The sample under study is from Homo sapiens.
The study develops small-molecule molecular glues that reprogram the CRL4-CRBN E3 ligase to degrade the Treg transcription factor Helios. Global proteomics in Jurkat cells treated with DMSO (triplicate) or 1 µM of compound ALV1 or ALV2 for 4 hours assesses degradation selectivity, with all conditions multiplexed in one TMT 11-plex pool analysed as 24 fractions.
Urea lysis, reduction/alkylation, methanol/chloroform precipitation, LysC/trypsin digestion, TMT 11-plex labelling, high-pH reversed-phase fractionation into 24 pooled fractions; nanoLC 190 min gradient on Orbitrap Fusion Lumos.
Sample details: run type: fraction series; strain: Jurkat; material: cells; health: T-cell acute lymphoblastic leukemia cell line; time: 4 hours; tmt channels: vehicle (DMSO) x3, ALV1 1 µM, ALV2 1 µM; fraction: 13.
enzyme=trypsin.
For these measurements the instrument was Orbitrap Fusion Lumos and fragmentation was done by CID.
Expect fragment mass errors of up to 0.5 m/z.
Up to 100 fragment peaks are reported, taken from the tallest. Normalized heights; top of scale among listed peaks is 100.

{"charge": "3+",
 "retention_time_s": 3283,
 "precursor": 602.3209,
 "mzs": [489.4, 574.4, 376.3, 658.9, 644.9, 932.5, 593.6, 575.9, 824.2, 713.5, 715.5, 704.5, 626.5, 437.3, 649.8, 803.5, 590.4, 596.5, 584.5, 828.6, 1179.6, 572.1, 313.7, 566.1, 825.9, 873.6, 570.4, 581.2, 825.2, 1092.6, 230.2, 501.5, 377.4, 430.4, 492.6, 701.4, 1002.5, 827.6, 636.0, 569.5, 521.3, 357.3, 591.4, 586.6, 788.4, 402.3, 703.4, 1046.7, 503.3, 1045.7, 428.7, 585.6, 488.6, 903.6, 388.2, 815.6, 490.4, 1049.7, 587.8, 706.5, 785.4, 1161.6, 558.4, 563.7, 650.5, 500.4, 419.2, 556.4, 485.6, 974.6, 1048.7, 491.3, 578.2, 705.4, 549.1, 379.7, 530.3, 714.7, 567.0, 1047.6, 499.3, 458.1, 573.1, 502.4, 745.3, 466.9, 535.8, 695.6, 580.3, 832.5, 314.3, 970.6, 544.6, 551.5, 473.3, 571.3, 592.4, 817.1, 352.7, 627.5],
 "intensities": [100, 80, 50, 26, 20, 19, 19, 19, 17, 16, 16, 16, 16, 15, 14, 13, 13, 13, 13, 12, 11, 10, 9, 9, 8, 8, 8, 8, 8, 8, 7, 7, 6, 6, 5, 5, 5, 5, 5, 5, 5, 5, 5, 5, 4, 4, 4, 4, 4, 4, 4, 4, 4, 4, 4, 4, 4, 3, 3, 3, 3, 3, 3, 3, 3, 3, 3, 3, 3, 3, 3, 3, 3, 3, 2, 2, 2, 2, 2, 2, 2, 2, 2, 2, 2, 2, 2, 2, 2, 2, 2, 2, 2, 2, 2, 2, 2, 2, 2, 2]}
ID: [+229.1629]-SLC[+57.0215]NVEC[+57.0215]SHLK[+229.1629]
Certainty: firm, 99%
Could also be: none in contention
Mods: a TMT 6/10/11-plex tag on the N-terminus, carbamidomethylation on C3, carbamidomethylation on C7 and a TMT 6/10/11-plex tag on K11 | Molecular formula: C70[13C]8H131N19[15N]2O23S2 | Calculated mass: 1803.9377 Da | Precursor error: +1.7 ppm | Specificity: one end was not made by the enzyme
Fragment matches:
- 313.7: y3++
- 376.3: y1+
- 377.4: y1+ M+1
- 430.4: b2+
- 437.3: y5++
- 489.4: y2+
- 490.4: y2+ M+1
- 590.4: b3+
- 591.4: b3+ M+1
- 596.5: precursor-H2O+++
- 626.5: y3+
- 627.5: y3+ M+1
- 649.8: b9-H2O++
- 658.9: b9++
- 704.5: b4+
- 705.4: b4+ M+1
- 713.5: y4+
- 714.7: y4+ M+1
- 715.5: b10++
- 785.4: b5-H2O+
- 803.5: b5+
- 873.6: y5+
- 932.5: b6+
- 1002.5: y6+
- 1092.6: b7+
- 1161.6: b8-H2O+
- 1179.6: b8+